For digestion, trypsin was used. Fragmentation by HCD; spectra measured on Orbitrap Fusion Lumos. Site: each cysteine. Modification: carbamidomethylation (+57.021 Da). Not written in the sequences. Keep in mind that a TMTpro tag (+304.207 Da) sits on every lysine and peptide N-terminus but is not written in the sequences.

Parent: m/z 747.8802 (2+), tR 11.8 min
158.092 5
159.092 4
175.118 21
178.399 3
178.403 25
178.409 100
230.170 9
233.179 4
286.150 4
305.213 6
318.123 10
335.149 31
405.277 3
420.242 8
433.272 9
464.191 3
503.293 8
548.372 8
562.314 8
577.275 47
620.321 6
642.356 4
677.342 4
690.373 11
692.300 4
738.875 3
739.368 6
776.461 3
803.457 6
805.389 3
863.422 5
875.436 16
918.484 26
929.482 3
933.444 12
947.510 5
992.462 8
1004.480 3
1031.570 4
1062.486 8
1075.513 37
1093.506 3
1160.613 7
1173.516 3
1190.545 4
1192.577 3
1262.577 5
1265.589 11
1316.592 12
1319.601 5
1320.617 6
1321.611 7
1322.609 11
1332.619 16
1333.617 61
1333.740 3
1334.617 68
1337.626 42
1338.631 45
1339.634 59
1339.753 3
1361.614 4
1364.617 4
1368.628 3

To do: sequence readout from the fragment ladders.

Since the precursor at m/z 747.8802 has charge 2+, its neutral mass is 1493.746 Da.

y ladder, starting at 19.018 for water plus a proton, read from the C-terminus:
y1 175.118: +156.100 = R
y2 335.149: +160.031 = C(+57.02)
y3 464.191: +129.042 = E
y4 577.275: +113.084 = L/I
y5 692.300: +115.025 = D
y6 805.389: +113.089 = L/I
y7 933.444: +128.055 = Q
y8 1062.486: +129.042 = E
Gap from the last y ion to MH+: 432.27 = Q with the terminal +304.21

Start at 1.007 (a proton) and follow the b series from the N-terminus:
b1 433.272: +432.265 = Q with the terminal +304.21
b2 562.314: +129.042 = E
b3 690.373: +128.059 = Q
b4 803.457: +113.084 = L/I
b5 918.484: +115.027 = D
b6 1031.570: +113.086 = L/I
b7 1160.613: +129.043 = E
Last b ion to MH+ minus water: 316.13 = a gap consistent with C(+57.02) + R

matched_peptide = QEQIDLECR; calculated_mass = 1493.747 Da. Telling L from I takes more than these masses.

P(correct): 99%
Fragment assignments: 158.092 (y_1-NH3); 175.118 (y_1); 305.213 (intact tag); 318.123 (y_2-NH3); 335.149 (y_2); 405.277 (a_1); 433.272 (b_1); 464.191 (y_3); 562.314 (b_2); 577.275 (y_4); 690.373 (b_3); 692.300 (y_5); 738.875 (parent-H2O^2); 739.368 (parent-NH3^2); 803.457 (b_4); 805.389 (y_6); 918.484 (b_5); 933.444 (y_7); 1031.570 (b_6); 1062.486 (y_8); 1160.613 (b_7)